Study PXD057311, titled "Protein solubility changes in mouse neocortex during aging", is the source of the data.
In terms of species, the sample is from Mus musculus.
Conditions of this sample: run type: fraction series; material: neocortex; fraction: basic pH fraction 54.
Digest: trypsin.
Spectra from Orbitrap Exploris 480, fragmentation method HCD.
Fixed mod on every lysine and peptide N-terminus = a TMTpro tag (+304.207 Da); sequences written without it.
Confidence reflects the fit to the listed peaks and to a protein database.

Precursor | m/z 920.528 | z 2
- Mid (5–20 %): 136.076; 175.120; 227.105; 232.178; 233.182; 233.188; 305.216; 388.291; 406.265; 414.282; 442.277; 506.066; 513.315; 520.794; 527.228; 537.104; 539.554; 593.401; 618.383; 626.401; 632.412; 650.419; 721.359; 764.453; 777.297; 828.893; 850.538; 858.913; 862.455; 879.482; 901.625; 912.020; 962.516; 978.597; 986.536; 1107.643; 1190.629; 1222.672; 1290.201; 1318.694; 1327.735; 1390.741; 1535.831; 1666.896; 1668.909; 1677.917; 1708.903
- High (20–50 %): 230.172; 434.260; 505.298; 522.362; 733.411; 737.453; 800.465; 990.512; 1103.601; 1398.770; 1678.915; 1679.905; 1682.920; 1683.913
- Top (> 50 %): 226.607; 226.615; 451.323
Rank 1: EALDEQLSQAK (99%)
Chemical formula: C67[13C]14H136N16[15N]4O27
Calculated mass: 1839.0235 Da
Matched intensity: 42%
Bond coverage: 10 of 10
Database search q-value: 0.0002
Source protein: Janus kinase and microtubule-interacting protein 3 (Jakmip3, Q5DTN8)
Location: 244-254
Species: Mus musculus
Neutral mass: 1839.041 Da
Ion assignments:
* 305.216 = tag ion
* 406.265 = a1+
* 434.260 = b1+
* 451.323 = y1+
* 505.298 = b2+
* 522.362 = y2+
* 618.383 = b3+
* 632.412 = y3-H2O+
* 650.419 = y3+
* 733.411 = b4+
* 737.453 = y4+
* 850.538 = y5+
* 862.455 = b5+
* 912.020 = parent-NH3++
* 962.516 = a6+
* 978.597 = y6+
* 990.512 = b6+
* 1103.601 = b7+
* 1107.643 = y7+
* 1190.629 = b8+
* 1222.672 = y8+
* 1318.694 = b9+